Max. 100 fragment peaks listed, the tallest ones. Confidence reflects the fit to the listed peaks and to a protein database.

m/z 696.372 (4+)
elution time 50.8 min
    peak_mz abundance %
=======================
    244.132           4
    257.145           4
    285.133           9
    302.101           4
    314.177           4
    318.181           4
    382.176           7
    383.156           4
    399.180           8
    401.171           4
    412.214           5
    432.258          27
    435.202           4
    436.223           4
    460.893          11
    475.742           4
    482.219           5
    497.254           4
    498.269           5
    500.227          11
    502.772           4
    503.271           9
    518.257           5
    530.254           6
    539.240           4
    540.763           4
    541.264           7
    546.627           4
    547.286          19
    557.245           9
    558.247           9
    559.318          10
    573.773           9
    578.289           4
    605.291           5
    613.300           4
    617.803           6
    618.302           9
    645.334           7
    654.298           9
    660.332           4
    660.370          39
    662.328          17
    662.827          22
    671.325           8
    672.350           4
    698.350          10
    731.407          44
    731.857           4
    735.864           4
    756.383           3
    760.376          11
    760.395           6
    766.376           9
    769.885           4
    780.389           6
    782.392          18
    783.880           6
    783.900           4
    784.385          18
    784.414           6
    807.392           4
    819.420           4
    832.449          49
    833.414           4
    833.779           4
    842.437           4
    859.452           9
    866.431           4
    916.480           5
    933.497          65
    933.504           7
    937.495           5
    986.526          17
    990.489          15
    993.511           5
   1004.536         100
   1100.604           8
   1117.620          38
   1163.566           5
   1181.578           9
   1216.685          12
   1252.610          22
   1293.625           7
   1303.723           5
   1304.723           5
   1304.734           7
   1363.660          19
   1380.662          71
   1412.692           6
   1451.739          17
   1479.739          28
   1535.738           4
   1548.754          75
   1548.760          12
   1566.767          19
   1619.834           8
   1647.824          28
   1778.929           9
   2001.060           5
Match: HFNTGPKPNSTAAGVSVIATTALDKER
Chance of being right: 99%
Modifications: none
Explained intensity: 76%
Bonds covered: 22 of 26
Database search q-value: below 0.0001
Protein: Serine/threonine-protein kinase DCLK1 (DCLK1, O15075)
Position in protein: 668-694
Organism: Homo sapiens
Stretches of unproven order: H1-F2, P8-N9, K25-R27
Peak assignments:
m/z 244.132: DK internal
m/z 257.145: a2
m/z 285.133: b2
m/z 399.180: b3
m/z 432.258: y3
m/z 460.893: b14^3
m/z 482.219: b4-H2O
m/z 497.254: b9^2
m/z 500.227: b4
m/z 502.772: y9^2
m/z 530.254: y4-NH3
m/z 539.240: b5-H2O
m/z 540.763: b10^2
m/z 547.286: y4
m/z 557.245: b5
m/z 559.318: y10^2
m/z 617.803: b12-H2O^2
m/z 618.302: b12-NH3^2
m/z 654.298: b6
m/z 660.370: y5
m/z 662.328: b13^2
m/z 662.827: b13^2 isotope
m/z 731.407: y6
m/z 731.857: b15-NH3^2
m/z 782.392: b7
m/z 783.880: b16^2
m/z 784.414: b24^3
m/z 832.449: y7
m/z 833.414: b17^2
m/z 916.480: y8-NH3
m/z 933.497: y8
m/z 986.526: y9-H2O
m/z 1004.536: y9
m/z 1100.604: y10-NH3
m/z 1117.620: y10
m/z 1163.566: b11-H2O
m/z 1181.578: b11
m/z 1216.685: y11
m/z 1252.610: b12
m/z 1303.723: y12
m/z 1304.723: y12 isotope
m/z 1304.734: y12 isotope
m/z 1363.660: b14-NH3
m/z 1380.662: b14
m/z 1451.739: a15
m/z 1479.739: b15
m/z 1548.754: b16-H2O
m/z 1566.767: b16
m/z 1647.824: b17-H2O
m/z 1778.929: b18
m/z 2001.060: y20

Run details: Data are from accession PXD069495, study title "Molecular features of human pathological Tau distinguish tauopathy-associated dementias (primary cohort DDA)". The sample originates from Homo sapiens. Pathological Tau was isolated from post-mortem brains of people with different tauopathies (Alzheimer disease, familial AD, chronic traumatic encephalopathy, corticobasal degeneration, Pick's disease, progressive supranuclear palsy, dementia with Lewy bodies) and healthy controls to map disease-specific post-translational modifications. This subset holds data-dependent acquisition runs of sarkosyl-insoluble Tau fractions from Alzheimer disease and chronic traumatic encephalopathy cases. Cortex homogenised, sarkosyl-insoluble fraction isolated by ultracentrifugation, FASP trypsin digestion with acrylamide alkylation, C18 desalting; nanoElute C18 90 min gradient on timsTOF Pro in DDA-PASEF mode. Recorded for this sample: material: cerebral cortex; clinical group: chronic traumatic encephalopathy; extract: sarkosyl-insoluble fraction. Protease for the digest: trypsin. Data were collected on timsTOF Pro.